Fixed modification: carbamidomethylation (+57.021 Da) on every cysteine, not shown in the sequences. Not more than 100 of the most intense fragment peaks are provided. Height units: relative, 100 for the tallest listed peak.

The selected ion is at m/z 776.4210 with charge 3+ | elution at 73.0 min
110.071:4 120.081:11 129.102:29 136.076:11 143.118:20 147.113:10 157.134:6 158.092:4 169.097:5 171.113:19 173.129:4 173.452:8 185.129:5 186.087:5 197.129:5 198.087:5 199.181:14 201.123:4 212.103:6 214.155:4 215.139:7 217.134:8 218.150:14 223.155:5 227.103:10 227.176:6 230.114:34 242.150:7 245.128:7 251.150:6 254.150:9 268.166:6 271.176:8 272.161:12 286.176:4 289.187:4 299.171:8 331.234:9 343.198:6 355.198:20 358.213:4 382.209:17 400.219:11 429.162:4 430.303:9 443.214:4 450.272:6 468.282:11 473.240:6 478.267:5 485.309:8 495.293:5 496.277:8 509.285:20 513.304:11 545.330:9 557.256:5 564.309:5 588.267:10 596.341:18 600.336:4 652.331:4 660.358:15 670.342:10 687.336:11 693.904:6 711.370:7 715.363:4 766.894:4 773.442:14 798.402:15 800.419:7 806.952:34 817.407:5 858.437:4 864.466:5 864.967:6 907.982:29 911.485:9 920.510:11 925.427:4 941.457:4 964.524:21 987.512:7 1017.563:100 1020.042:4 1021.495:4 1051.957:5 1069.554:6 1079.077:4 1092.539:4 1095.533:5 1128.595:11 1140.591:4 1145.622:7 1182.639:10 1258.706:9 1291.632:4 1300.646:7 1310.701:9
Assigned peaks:
ion	m/z
y1+	147.113
y2+	218.150
y3+	331.234
y4+	430.303
y5+	545.330
y6+	660.358
y7+	773.442
y8+	920.510
y9+	1017.563
y9++	509.285
y10+	1145.622
y11+	1258.706
y12++	693.904
y14++	806.952
y15++	864.466
y16++	907.982
y17++	964.524
y19++	1079.077
b2+	171.113
b3+	272.161
b4+	400.219
b5+	513.304
b6+	600.336
b7+	715.363
b9+	941.457
b10+	1069.554
b11+	1182.639
b12+	1310.701
y1-H2O+	129.102
y2-NH3+	201.123
y10-NH3+	1128.595
y10-H2O++	564.309
y18-NH3++	1020.042
b3-H2O+	254.150
b4-H2O+	382.209
b5-H2O+	495.293
b5-NH3+	496.277
a2+	143.118
a5+	485.309
int(IA-CO)	157.134
int(IA)	185.129
int(LT-H2O)	197.129
int(TQ-H2O)	212.103
int(QI-CO)	214.155
int(LT)	215.139
int(PF-CO)	217.134
int(PE)	227.103
int(TQ)	230.114
int(QI)	242.150
int(PF)	245.128
int(LTQ)	343.198
int(PEK)	355.198
int(PFI)	358.213
int(SDPE)	429.162
int(IDDV)	443.214
int(PEKL)	468.282
int(PFID)	473.240
int(PFIDD)	588.267
int(PEKLQ)	596.341
int(PFIDDV)	687.336
imm. F	120.081
y15++ isotope	864.967
Proposed sequence: GLTQISDPEKLQPFIDDVIAK
Match confidence: 0.99
Modifications: none | Molecular formula: C105H171N25O34 | Calculated mass: 2326.2420 Da | Precursor error: -0.4 ppm | Matched intensity: 76% | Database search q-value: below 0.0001 | From protein: Glutamine--tRNA ligase (glnS, A0AA86AL08) | Species: Sulfurospirillum multivorans | Measured neutral mass: 2326.241 Da | Stretches of unproven order: G1-L2, P8-E9

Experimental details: Organisms in this study: Sulfurospirillum multivorans and Sulfurospirillum cavolei NBRC 109482. Sample details: material: cells; extract: crude extract, short SDS gel cleanup. Proteolytic enzyme: trypsin. The peptide ions were fragmented by HCD; the mass spectrometer was Orbitrap Fusion.